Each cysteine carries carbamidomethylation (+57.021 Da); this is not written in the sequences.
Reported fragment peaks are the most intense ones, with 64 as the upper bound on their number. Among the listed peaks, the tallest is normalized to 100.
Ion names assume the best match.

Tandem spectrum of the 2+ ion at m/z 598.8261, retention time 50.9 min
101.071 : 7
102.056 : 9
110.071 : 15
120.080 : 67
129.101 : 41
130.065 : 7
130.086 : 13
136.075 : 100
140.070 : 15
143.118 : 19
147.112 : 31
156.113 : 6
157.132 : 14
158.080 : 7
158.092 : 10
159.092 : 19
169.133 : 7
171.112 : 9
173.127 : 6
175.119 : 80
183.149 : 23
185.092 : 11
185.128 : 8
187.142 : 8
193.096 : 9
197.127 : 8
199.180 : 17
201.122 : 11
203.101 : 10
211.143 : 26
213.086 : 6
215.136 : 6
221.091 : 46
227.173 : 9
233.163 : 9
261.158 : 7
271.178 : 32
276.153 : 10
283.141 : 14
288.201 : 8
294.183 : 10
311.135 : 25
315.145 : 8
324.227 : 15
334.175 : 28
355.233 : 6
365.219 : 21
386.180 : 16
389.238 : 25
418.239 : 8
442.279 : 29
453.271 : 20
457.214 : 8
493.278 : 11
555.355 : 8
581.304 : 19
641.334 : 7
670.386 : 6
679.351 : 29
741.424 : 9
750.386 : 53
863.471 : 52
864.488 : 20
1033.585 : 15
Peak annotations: {"147.112": "y1 +K", "294.183": "y2 +F", "365.219": "y3 +A", "493.278": "y4 +Q", "679.351": "y5 +W", "750.386": "y6 +A", "863.471": "y7 +L", "1033.585": "y9 +GI", "221.091": "b2 +YG", "334.175": "b3 +I", "129.101": "y1-H2O", "130.086": "y1-NH3", "193.096": "a2", "143.118": "int. GI-CO", "157.132": "int. LA-CO", "171.112": "int. GI", "185.128": "int. LA", "199.180": "int. IL-CO", "227.173": "int. IL", "315.145": "int. WQ", "355.233": "int. GILA", "386.180": "int. AWQ", "101.071": "Q immonium", "120.080": "F immonium", "136.075": "Y immonium", "159.092": "W immonium"}
First choice: YGILAWQAFK
Probability: 99%
Molecular formula: C60H85N13O13 | Explained intensity: 54% | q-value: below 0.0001 | Measured neutral mass: 1195.638 Da | Residues whose order the peaks leave open: none

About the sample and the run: Taxon: Arabidopsis thaliana. Experimental condition: strain: Col-0; material: seedling nuclei; time: 15-day-old seedlings; medium: MS medium with 1% sucrose; extract: nuclear protein extract. Digest: trypsin. Recorded on Q Exactive Plus.